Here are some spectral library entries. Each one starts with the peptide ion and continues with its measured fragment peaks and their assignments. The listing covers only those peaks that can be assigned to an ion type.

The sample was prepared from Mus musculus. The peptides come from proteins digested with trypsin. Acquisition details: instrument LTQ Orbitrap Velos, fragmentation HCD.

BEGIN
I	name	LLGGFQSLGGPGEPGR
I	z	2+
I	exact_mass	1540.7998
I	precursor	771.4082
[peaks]
  120.081	63 [Imm-F]
  175.118	50 [y1]
  199.181	56 [a2]
  227.175	24 [b2]
  329.191	100 [y3]
  612.308	31 [y6]
  726.353	82 [y8]
  839.426	24 [y9]
  926.465	69 [y10]
  1054.520	34 [y11]
END
Reliability: 0.99

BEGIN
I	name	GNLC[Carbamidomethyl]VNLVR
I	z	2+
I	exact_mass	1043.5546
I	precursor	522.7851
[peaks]
  86.097	100 [Imm-L/I]
  112.087	9 [Imm-R-17]
  133.043	5 [Imm-C(cam)]
  155.045	10 [b2-17]
  158.092	16 [y1-17]
  172.072	32 [b2]
  175.119	65 [y1]
  257.161	5 [a3]
  268.130	5 [b3-17]
  274.188	4 [y2]
  285.157	13 [b3]
  327.203	3 [int(VNL)]
  387.270	5 [y3]
  487.234	3 [int(NLC[Carbamidomethyl]V)]
  501.315	20 [y4]
  600.383	25 [y5]
  760.413	16 [y6]
END
Reliability: 0.99